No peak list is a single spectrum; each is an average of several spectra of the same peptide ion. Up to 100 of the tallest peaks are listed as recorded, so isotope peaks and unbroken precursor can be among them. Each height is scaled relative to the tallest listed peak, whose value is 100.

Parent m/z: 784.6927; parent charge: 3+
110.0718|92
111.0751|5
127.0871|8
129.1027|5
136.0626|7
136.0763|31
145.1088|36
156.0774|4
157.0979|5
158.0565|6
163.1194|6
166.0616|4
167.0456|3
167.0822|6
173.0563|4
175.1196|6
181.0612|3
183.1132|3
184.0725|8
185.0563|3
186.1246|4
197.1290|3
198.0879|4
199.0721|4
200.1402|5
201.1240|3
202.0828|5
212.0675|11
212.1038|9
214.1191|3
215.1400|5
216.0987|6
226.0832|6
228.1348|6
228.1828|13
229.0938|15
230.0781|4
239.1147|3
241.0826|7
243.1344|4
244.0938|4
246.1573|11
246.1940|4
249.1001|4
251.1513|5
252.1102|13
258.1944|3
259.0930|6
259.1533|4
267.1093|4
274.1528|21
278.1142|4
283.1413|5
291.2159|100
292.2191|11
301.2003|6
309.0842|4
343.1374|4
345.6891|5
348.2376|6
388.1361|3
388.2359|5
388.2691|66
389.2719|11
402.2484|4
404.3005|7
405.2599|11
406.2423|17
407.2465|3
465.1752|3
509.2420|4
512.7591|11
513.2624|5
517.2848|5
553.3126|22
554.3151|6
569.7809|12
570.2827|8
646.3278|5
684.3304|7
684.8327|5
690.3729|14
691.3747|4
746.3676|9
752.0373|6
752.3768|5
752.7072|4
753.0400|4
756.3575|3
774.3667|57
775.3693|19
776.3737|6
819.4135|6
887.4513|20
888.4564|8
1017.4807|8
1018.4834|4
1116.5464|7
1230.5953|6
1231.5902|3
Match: [+144.1021]-ELEEEIHNVS[+79.9663]EEHFDK[+144.1021], near certain
Elemental formula: C93[13C]6H151N24[15N]2O38P
Calculated monoisotopic mass: 2351.0562 Da
Residues whose order the peaks leave open: L2-E5, V9-E11
Ions assigned: 291.2159 -> y1, 406.2423 -> y2, 553.3126 -> y3, 690.3729 -> y4, 345.6891 -> y4²⁺, 819.4135 -> y5, 274.1528 -> b1, 774.3667 -> b5, 887.4513 -> b6, 512.7591 -> b7²⁺, 569.7809 -> b8²⁺, 388.2359 -> y2-H2O, 1017.4807 -> y7-H3PO4, 509.2420 -> y7-H3PO4²⁺, 1116.5464 -> y8-H3PO4, 1230.5953 -> y9-H3PO4, 684.3304 -> y10-H3PO4²⁺, 756.3575 -> b5-H2O, 246.1573 -> a1, 746.3676 -> a5, 752.0373 -> precursor-H3PO4³⁺, 186.1246 -> NV-CO internal, 214.1191 -> NV internal, 215.1400 -> LE-CO internal, 239.1147 -> EH-CO internal, 241.0826 -> EE-H2O internal, 243.1344 -> LE internal, 249.1001 -> EH-H2O internal, 251.1513 -> IH internal, 252.1102 -> HN internal, 259.0930 -> EE internal, 267.1093 -> EH internal, 388.1361 -> EEE internal, 110.0718 -> imm. H, 145.1088 -> intact tag, 111.0751 -> imm. H isotope, 292.2191 -> y1 isotope, 407.2465 -> y2 isotope, 513.2624 -> b7²⁺ isotope, 554.3151 -> y3 isotope, 570.2827 -> b8²⁺ isotope, 684.8327 -> y10-H3PO4²⁺ isotope, 691.3747 -> y4 isotope, 752.3768 -> precursor-H3PO4³⁺ isotope, 752.7072 -> precursor-H3PO4³⁺ 2nd isotope, 753.0400 -> precursor-H3PO4³⁺ 3rd isotope, 775.3693 -> b5 isotope, 776.3737 -> b5 2nd isotope, 888.4564 -> b6 isotope, 1018.4834 -> y7-H3PO4 isotope, 1231.5902 -> y9-H3PO4 isotope

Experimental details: Organism(s): Plasmodium falciparum. Ion dissociation was performed by HCD.